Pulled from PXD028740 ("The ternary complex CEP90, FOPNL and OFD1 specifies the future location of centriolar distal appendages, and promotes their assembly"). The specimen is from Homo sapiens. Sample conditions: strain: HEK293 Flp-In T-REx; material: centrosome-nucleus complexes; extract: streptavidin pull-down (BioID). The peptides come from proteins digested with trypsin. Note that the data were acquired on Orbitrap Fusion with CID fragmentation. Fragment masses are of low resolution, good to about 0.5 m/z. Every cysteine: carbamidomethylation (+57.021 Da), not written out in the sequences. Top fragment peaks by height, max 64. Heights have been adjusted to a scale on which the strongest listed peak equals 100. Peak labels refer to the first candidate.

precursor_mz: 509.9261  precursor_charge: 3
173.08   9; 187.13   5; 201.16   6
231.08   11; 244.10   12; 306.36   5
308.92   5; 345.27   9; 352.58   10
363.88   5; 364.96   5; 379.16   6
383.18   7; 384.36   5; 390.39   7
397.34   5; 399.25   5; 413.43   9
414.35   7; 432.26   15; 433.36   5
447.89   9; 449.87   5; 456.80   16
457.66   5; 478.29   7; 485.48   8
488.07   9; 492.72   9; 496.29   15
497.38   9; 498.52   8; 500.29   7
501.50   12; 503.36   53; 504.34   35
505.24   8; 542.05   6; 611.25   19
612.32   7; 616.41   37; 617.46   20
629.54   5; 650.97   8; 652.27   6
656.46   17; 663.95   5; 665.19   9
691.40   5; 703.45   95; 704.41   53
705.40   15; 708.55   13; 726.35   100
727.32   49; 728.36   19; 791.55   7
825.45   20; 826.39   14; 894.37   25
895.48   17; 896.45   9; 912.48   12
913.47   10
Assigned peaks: y2 (244.10), y3 (345.27), y4 (432.26), y5 (503.36), y6 (616.41), y6²⁺ (308.92), y7 (703.45), y7²⁺ (352.58), b4 (383.18), b5 (496.29), b6 (611.25), b6²⁺ (306.36), b7 (726.35), b7²⁺ (363.88), b8 (825.45), b8²⁺ (413.43), b9 (912.48), b9²⁺ (456.80), b14²⁺ (691.40), b5-H2O (478.29), b9-H2O²⁺ (447.89), y4+i (433.36), b6+i (612.32), y6+i (617.46), y7+i (704.41), b7+i (727.32), b8+i (826.39)
Top hit: HASSLDDVSLASTPK - near certain
PTMs: none
Chemical formula: C64H106N18O25
Backbone bonds with an ion: 11 of 14
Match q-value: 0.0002
Protein match: Nucleoprotein TPR (TPR, P12270)
Residues: 629-643
Organism: Homo sapiens
Order not fixed by the main ion series: H1-S4